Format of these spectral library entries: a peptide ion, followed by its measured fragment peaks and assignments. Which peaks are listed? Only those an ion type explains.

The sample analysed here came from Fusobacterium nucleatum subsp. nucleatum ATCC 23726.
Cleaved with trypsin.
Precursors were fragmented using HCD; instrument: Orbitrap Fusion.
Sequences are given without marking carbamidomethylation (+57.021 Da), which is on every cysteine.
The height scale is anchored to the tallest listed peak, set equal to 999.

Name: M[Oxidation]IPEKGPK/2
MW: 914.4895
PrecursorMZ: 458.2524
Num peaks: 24
101.107 14 Imm-K
129.102 143 y1-H2O+
130.086 23 y1-NH3+
147.113 92 y1+
155.081 13 int. GP
197.129 15 b2-CH4SO+
199.109 23 int. PE-CO
209.094 11 int. PE-H2O
226.156 130 y2-H2O+
227.103 28 int. PE
233.132 513 a2+
234.138 84 a2+ iso1
244.166 999 y2+
261.127 25 b2+
283.177 12 y3-H2O+
301.188 139 y3+
319.186 10 y6-H2O++
328.193 38 y6++
355.198 93 int. PEK
411.274 19 y4-H2O+
426.253 25 parent-CH4SO++
429.283 100 y4+
558.324 23 y5+
655.377 447 y6+
Match confidence: 99%

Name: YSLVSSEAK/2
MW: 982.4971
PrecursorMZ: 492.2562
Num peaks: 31
102.055 26 Imm-E
129.102 181 y1-H2O+
130.086 49 y1-NH3+
136.076 999 Imm-Y
147.113 113 y1+
185.165 95 int. LV-CO
187.107 24 int. VS
200.140 48 y2-H2O+
201.125 54 y2-NH3+
213.161 43 int. LV
217.082 20 int. SE
218.150 229 y2+
223.108 302 a2+
233.093 104 b2-H2O+
251.103 164 b2+
286.105 46 int. SSE-H2O
288.120 29 int. SEA
300.194 33 int. SLV
304.115 55 int. SSE
329.181 46 y3-H2O+
346.177 104 b3-H2O+
364.189 22 b3+
403.184 16 int. VSSE
434.225 119 y4+
503.248 23 y5-H2O+
521.259 398 y5+
602.320 22 y6-H2O+
620.326 304 y6+
733.410 230 y7+
802.432 29 y8-H2O+
820.441 220 y8+
Match confidence: 99%

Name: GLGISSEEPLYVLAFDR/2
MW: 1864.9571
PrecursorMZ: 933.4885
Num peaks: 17
171.113 221 b2+
175.119 207 y1+
228.134 370 b3+
258.144 82 int. GIS
290.149 44 y2+
374.209 62 int. PLY
437.212 73 y3+
473.279 63 int. PLYV
508.252 139 y4+
621.338 166 y5+
720.405 127 y6+
883.468 140 y7+
1093.603 999 y9+
1222.653 296 y10+
1351.690 139 y11+
1438.714 215 y12+
1525.751 546 y13+
Match confidence: 99%

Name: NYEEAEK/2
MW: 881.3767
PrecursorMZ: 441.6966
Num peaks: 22
101.107 49 Imm-K
102.055 187 Imm-E
129.102 675 y1-H2O+
130.086 355 y1-NH3+
136.076 999 Imm-Y
147.112 584 y1+
173.092 84 int. EA-CO
183.076 75 int. EA-H2O
201.086 185 int. EA
241.083 78 int. EE-H2O
250.119 630 a2+
258.146 294 y2-H2O+
259.092 109 int. EE
261.086 152 b2-NH3+
276.154 207 y2+
278.114 81 b2+
347.194 452 y3+
458.228 426 y4-H2O+
476.235 425 y4+
587.271 339 y5-H2O+
605.281 465 y5+
768.333 103 y6+
Match confidence: 99%